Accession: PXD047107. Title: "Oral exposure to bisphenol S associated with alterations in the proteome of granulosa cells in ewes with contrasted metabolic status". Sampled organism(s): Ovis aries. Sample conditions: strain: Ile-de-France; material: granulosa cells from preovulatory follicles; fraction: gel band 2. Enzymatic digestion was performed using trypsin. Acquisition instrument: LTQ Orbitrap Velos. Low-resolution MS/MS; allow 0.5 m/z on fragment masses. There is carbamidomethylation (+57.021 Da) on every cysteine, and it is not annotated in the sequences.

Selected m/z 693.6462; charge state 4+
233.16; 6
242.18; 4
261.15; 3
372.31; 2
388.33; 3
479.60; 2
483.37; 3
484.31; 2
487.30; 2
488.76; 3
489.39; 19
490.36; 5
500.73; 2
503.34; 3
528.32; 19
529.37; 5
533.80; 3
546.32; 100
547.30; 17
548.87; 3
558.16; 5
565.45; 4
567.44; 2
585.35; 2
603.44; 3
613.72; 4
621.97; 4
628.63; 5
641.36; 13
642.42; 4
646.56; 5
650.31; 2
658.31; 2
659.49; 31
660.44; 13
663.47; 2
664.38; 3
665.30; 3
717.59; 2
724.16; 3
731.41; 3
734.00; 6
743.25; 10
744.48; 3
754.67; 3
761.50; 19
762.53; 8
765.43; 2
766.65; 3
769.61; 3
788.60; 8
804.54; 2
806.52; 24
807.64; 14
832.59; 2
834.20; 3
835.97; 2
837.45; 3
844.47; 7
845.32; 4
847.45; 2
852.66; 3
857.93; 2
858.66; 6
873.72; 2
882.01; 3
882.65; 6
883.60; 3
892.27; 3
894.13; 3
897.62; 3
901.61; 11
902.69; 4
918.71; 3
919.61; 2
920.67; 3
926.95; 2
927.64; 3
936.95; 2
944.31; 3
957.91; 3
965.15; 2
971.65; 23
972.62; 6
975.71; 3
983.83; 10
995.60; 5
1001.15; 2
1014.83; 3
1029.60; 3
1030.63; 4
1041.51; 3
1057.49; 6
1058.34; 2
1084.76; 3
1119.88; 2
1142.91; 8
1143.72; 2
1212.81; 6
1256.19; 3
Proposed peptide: KIQLYDPILQIHKDFLFLGTNVR (confident)
Modifications: none; Formula: C131H207N33O33; Explained intensity: 58%; Observed mass: 2770.556 Da
Peak assignments: y3 (388.33) | b4 (483.37) | y4 (489.39) | y4 13C (490.36) | y5-H2O (528.32) | y5 (546.32) | y5 13C (547.30) | y6-H2O (641.36) | y6 (659.49) | y6 13C (660.44) | b11^2 (663.47) | b18^3 (743.25) | b6 (761.50) | b6 13C (762.53) | y7-H2O (788.60) | y7 (806.52) | y7 13C (807.64) | b8 (971.65) | b8 13C (972.62) | b16^2 (983.83) | b9 (1084.76) | b10 (1212.81)